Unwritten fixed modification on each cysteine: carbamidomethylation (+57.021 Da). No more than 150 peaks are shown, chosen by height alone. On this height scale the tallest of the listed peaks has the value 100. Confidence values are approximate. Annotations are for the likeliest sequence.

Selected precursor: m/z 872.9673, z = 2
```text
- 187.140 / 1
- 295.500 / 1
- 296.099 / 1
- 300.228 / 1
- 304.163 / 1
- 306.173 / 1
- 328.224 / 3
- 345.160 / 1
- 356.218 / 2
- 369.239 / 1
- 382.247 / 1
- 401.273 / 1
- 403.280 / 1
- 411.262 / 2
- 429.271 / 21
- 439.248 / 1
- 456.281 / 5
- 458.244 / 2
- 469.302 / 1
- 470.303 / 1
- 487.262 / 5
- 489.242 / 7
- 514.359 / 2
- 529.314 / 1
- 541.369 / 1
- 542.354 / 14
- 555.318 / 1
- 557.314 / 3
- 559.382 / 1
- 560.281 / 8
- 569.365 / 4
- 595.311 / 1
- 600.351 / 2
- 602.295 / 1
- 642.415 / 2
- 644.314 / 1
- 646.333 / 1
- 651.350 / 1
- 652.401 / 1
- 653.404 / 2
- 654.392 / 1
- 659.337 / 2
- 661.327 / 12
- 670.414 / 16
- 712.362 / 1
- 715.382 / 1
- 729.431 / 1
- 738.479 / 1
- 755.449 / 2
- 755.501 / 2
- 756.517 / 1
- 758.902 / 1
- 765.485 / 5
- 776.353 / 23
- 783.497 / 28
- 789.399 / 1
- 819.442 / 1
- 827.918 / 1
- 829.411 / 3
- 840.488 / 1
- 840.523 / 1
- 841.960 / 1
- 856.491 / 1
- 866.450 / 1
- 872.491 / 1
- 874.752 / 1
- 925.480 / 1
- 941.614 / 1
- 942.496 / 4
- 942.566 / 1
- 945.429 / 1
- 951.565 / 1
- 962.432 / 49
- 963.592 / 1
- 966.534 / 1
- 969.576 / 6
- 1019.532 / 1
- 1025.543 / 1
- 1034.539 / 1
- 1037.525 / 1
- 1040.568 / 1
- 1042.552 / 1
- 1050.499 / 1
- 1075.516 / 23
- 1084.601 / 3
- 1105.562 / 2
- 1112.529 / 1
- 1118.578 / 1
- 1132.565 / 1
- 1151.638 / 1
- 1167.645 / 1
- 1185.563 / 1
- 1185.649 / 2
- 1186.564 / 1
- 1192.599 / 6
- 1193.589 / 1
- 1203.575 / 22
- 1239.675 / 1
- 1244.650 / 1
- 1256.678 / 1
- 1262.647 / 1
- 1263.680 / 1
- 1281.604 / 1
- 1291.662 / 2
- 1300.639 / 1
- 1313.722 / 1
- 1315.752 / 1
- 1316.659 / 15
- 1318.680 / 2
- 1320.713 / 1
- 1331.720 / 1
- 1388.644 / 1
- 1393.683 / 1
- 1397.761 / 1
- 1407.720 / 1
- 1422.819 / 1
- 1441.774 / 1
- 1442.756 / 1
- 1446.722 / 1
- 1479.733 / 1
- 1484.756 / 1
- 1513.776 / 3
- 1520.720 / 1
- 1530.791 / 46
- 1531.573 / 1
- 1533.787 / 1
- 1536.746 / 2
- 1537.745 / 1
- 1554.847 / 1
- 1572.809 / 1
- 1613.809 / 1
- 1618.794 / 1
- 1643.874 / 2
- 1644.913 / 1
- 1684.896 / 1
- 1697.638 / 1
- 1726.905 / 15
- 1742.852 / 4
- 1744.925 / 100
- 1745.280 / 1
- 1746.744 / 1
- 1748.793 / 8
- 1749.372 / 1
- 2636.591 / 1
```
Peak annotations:
304.163,y2
489.242,y4
560.281,y5
661.327,y6
776.353,y7
962.432,y8
1075.516,y9
1203.575,y10
602.295,y10^2
1316.659,y11
1530.791,y12
1643.874,y13
429.271,b3
542.354,b4
670.414,b5
783.497,b6
969.576,b7
1084.601,b8
1185.649,b9
1256.678,b10
1313.722,b11
1441.774,b12
1185.563,y10-H2O
1513.776,y12-NH3
411.262,b3-H2O
652.401,b5-H2O
765.485,b6-H2O
951.565,b7-H2O
1167.645,b9-H2O
401.273,a3
514.359,a4
642.415,a5
755.501,a6
1744.925,precursor
300.228,internal IK(+86.04)-CO
328.224,internal IK(+86.04)
456.281,internal K(+86.04)LQ
569.365,internal IK(+86.04)LQ
1186.564,y10-H2O M+1
Likeliest peptide: TIK(+86.04)LQIWDTAGQER - 0.90
Formula: C77H125N21O25; Calculated monoisotopic mass: 1743.9155 Da; Intensity explained: 78%; Bond coverage: 12 of 13

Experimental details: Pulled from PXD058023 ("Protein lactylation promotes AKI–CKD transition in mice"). Sample from Mus musculus. Conditions of this sample: material: kidney. The protein sample was treated with trypsin for digestion. The instrument in this experiment was timsTOF Pro. Peaks come from MaxQuant's processed lists, in which most multiply charged fragments are given as 1+.